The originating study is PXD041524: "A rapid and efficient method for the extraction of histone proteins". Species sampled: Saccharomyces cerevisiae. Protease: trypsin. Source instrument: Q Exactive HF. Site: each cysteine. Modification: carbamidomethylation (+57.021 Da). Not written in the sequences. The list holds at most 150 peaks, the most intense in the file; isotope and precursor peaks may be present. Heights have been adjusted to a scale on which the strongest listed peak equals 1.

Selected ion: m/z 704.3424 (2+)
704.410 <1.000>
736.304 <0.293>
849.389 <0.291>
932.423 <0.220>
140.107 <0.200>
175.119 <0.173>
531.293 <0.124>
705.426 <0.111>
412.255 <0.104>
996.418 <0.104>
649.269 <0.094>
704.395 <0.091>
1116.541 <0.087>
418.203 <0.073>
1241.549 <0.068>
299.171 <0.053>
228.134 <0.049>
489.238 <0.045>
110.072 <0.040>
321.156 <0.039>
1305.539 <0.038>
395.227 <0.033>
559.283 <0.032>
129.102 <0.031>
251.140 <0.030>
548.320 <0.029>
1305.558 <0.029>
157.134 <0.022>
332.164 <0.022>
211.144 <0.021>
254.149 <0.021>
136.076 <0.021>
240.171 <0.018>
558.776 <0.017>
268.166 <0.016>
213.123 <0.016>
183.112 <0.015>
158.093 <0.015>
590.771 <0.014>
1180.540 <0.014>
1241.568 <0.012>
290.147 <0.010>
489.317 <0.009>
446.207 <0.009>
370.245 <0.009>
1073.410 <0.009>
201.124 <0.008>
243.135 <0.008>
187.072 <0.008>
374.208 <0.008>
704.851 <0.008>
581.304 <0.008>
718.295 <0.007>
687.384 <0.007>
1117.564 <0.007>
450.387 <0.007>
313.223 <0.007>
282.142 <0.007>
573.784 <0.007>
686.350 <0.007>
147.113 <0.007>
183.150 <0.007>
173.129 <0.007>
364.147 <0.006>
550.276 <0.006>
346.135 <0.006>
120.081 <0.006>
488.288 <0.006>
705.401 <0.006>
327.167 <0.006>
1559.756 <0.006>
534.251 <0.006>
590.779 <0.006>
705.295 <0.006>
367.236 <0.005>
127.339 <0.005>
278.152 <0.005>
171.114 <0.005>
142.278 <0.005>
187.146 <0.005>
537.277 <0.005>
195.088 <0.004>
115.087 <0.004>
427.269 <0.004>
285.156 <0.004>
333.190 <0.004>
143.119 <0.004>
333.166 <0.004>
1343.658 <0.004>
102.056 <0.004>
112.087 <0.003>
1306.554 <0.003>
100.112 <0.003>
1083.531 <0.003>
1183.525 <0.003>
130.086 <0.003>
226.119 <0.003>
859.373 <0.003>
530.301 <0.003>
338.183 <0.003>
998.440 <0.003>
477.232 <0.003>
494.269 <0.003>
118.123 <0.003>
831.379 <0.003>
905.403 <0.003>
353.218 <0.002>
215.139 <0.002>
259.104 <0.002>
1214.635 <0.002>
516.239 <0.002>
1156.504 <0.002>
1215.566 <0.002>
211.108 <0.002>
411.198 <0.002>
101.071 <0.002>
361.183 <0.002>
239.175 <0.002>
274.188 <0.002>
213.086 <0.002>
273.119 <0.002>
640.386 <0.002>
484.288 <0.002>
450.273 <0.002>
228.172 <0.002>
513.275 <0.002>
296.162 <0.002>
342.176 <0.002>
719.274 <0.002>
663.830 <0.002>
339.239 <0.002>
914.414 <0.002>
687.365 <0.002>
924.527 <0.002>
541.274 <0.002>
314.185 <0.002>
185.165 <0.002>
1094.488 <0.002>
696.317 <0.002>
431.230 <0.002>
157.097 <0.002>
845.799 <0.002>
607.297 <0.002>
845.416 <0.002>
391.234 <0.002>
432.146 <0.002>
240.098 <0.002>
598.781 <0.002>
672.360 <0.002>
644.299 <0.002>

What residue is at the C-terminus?
Arginine, symbol R.

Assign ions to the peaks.
175.119 (y1 +R); 290.147 (y2 +D); 361.183 (y3 +A); 418.203 (y4 +G); 489.238 (y5 +A); 649.269 (y6 +C); 736.304 (y7 +S); 849.389 (y8 +L); 996.418 (y9 +M[+15.9949]); 1180.540 (y10 +K[+56.0262]); 590.779 (y10 2+); 228.134 (b2 +IN); 412.255 (b3 +K[+56.0262]); 559.283 (b4 +M[+15.9949]); 158.093 (y1-NH3); 273.119 (y2-NH3); 718.295 (y7-H2O); 719.274 (y7-NH3); 831.379 (y8-H2O); 932.423 (y9-CH4SO); 1116.541 (y10-CH4SO); 558.776 (y10-CH4SO 2+); 211.108 (b2-NH3); 395.227 (b3-NH3); 541.274 (b4-H2O); 1215.566 (b11-H2O); 531.293 (a4); 173.129 (LS-CO internal); 183.112 (LS-H2O internal); 187.072 (AD internal); 201.124 (LS internal); 299.171 (NK[+56.0262] internal); 332.164 (K[+56.0262]M[+15.9949] internal); 446.207 (NK[+56.0262]M[+15.9949] internal); 112.087 (imm R-NH3); 333.166 (K[+56.0262]M[+15.9949] internal isotope)

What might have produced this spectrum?
INK[+56.0262]M[+15.9949]LSCAGADR [0.90]

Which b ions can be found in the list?
b2, b3 and b4.

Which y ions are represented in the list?
y1, y2, y3, y4, y5, y6, y7, y8, y9 and y10.

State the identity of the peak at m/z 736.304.
The peak at m/z 736.304 is the ion y7, which here means the last 7 residues (SCAGADR), charge 1+.